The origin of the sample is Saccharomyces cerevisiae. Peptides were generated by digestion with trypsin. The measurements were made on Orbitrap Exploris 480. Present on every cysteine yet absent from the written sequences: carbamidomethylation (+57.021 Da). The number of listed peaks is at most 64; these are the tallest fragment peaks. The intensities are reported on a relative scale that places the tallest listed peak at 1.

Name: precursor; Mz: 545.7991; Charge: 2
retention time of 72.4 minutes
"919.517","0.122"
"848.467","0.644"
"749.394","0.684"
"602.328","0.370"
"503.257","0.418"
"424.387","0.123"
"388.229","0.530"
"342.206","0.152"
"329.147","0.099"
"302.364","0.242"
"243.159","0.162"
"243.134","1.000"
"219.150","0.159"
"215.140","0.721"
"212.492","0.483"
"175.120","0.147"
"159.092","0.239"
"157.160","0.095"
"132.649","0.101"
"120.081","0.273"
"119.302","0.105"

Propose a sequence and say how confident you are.
LEVFVDGGVR (99%)

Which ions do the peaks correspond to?
* 120.081 = Imm-F
* 175.120 = y1
* 215.140 = a2
* 243.134 = b2
* 329.147 = internal-VDGG
* 342.206 = b3
* 388.229 = y4
* 503.257 = y5
* 602.328 = y6
* 749.394 = y7
* 848.467 = y8

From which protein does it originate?
L-lactate dehydrogenase (cytochrome) (CYB2, P00175), residues 484 to 493.

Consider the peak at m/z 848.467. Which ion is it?
m/z 848.467 represents y8, namely the last 8 residues (VFVDGGVR), charge 1+.

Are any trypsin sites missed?
There are none.

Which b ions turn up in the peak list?
b2 and b3.